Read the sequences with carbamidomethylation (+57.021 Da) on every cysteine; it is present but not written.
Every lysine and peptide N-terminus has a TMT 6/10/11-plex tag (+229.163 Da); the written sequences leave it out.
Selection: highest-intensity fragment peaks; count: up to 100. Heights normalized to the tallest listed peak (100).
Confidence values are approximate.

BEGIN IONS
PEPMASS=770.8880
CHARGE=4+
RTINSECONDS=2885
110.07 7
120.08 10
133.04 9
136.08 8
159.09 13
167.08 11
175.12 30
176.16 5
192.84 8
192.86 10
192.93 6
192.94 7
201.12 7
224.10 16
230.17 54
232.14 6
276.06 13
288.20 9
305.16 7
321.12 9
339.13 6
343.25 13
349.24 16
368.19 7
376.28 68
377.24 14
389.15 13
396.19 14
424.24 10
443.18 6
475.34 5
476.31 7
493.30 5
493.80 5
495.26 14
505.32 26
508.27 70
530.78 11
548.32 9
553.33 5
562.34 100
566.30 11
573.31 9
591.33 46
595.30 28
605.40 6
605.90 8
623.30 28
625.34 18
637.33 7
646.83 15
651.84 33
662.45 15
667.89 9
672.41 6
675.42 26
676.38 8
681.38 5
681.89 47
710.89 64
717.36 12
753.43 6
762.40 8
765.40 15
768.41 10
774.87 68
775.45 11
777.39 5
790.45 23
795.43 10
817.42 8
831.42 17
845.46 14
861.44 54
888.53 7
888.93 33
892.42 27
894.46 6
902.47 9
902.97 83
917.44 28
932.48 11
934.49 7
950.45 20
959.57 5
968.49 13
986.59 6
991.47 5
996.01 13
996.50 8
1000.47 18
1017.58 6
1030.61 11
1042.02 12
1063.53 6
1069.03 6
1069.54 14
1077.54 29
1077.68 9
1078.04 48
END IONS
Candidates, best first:
#1 SYLMAHQELMDIDGPSICDLGEK, 99%
Modified residues: only the fixed ones
Elemental formula: C127[13C]8H216N30[15N]2O43S3
Mass error: +5.1 ppm
Matched intensity: 34%
Backbone bonds with an ion: 15 of 22
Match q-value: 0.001
Protein match: Uncharacterized protein (E8L03_19445, A0ABX6NJX2)
Position in protein: 259-281
Organism: Oceanidesulfovibrio marinus
Measured neutral mass: 3079.523 Da
Residues whose order the peaks leave open: S1-A5, P15-C18
Assignments: {"376.28": "y1 +K", "505.32": "y2 +E", "562.34": "y3 +G", "675.42": "y4 +L", "790.45": "y5 +D", "795.43": "b5", "932.48": "b6 +H", "530.78": "b7 2+ +Q", "595.30": "b8 2+ +E", "651.84": "b9 2+ +L", "717.36": "b10 2+ +M", "774.87": "b11 2+ +D", "831.42": "b12 2+ +I", "888.93": "b13 2+ +D", "917.44": "b14 2+ +G", "1000.47": "b16-H2O 2+", "389.15": "int ICD", "110.07": "imm. H", "133.04": "imm. C(cam)", "136.08": "imm. Y", "230.17": "whole tag"}
Further peaks fit a co-eluting peptide: FVDGEDKLPTEDWFR (3+), giving y1 175.12, b2 476.31, y3 508.27, b3 591.33, b5 777.39, b6 892.42

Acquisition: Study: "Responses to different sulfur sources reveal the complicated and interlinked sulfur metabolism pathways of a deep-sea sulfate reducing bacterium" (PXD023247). The specimen is from Oceanidesulfovibrio marinus. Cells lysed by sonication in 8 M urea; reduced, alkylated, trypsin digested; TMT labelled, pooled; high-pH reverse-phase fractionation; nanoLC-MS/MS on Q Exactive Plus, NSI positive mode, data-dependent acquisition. The peptides come from proteins digested with trypsin. Measured on Q Exactive Plus (HCD).